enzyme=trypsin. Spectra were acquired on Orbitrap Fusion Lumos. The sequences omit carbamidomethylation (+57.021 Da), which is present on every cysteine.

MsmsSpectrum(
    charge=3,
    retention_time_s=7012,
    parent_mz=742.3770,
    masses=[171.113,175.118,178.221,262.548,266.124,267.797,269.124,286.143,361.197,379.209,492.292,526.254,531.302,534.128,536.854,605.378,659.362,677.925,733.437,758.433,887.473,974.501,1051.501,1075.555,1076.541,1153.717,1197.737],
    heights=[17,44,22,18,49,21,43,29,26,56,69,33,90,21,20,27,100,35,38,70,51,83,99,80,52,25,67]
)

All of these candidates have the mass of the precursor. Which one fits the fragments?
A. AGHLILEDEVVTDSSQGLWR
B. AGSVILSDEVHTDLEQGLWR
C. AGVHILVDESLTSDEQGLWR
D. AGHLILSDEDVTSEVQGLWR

The peptide is AGHLILSDEDVTSEVQGLWR (D). b and y ions matched: 8 for A, 4 for B, 4 for C and 14 for D.

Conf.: 99%
Identified fragments: y1 +R = 175.118, y2 +W = 361.197, y4 +GL = 531.302, y5 +Q = 659.362, y6 +V = 758.433, y7 +E = 887.473, y8 +S = 974.501, y9 +T = 1075.555, b3 +AGH = 266.124, b4 +L = 379.209, b5 +I = 492.292, b6 +L = 605.378, b10 = 1051.501, b10(2+) = 526.254, internal GL = 171.113